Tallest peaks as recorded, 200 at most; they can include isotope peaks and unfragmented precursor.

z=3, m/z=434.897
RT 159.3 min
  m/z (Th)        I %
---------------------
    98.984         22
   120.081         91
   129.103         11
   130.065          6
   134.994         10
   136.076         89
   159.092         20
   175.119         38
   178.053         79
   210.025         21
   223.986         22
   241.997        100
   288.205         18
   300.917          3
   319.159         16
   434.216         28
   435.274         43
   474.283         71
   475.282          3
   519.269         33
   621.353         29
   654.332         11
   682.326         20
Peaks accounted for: y(1)+ +R (175.119) | y(2)+ +L (288.205) | y(3)+ +W (474.283) | y(4)+ +F (621.353) | b(4)+ (519.269) | b(5)+ +Y (682.326) | immonium F (120.081) | immonium Y (136.076) | immonium W (159.092) | y(3)+ 13C (475.282)
Best match: ARYQYFWLR [0.99]
Molecular formula: C64H87N17O13
Monoisotopic mass: 1301.6669 Da
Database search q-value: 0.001
Protein match: N-succinylglutamate 5-semialdehyde dehydrogenase (astD, Q88EI4)
Location: 414-422

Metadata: The sample derives from Pseudomonas putida KT2440. Cells grown in M9 glucose + casamino acids to mid-log (OD580 ~1.0); whole-cell proteome trypsin digested; label-free LC-MS/MS on Agilent 1200 nanoLC with LTQ Orbitrap XL; MaxQuant/Perseus quantification. The sample: strain: PaW85 (KT2440 isogenic); material: whole cells; genotype: rluA deletion; medium: M9 glucose + casamino acids; time: mid-log phase. Digestion of the proteins employed trypsin. Spectra from LTQ Orbitrap XL.